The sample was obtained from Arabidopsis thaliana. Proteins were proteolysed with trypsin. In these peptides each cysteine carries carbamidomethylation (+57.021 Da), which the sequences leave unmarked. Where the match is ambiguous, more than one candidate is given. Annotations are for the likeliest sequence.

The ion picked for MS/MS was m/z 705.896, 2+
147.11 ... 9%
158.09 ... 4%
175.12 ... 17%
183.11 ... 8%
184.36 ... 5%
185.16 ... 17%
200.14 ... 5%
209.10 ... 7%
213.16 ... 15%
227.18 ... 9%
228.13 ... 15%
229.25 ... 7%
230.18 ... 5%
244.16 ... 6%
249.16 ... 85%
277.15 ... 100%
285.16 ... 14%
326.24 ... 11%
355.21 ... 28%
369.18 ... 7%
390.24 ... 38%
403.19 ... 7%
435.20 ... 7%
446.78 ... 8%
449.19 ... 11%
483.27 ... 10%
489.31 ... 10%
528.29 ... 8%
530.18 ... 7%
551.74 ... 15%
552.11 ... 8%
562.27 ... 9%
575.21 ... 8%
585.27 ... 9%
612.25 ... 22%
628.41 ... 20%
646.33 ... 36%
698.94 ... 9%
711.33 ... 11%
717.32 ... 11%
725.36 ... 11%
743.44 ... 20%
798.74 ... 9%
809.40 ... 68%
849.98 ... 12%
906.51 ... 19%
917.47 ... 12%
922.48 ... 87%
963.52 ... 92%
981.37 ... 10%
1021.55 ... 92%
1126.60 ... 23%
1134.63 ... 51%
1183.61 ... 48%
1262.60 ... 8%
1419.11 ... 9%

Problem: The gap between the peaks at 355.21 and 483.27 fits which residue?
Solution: The gap is 128.06, which matches glutamine (Q), residue mass 128.06.

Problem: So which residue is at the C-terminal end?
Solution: Residue: lysine (K).

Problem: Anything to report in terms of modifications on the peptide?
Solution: Modifications to report: none.

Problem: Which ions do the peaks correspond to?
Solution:
* 147.11 = y1
* 185.16 = int(IV-CO)
* 200.14 = y2-H2O
* 209.10 = int(HA)
* 213.16 = int(IV)
* 227.18 = int(LI)
* 249.16 = a2
* 277.15 = b2
* 326.24 = int(LIV)
* 355.21 = y3
* 390.24 = b3
* 483.27 = y4
* 489.31 = b4
* 646.33 = y5
* 809.40 = y6
* 922.48 = y7
* 1021.55 = y8
* 1134.63 = y9

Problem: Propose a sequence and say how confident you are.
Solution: YLIVLYYQHAK (0.99)

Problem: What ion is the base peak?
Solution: The peak at m/z 277.15 belongs to b2, i.e. the first 2 residues (YL), charge 1+.

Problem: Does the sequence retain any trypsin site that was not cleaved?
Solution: None present.

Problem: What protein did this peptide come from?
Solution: Splicing factor 3B subunit 6-like protein (At5g12190, Q9FMP4), residues 86 to 96.

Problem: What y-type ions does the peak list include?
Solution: y1, y3, y4, y5, y6, y7, y8 and y9.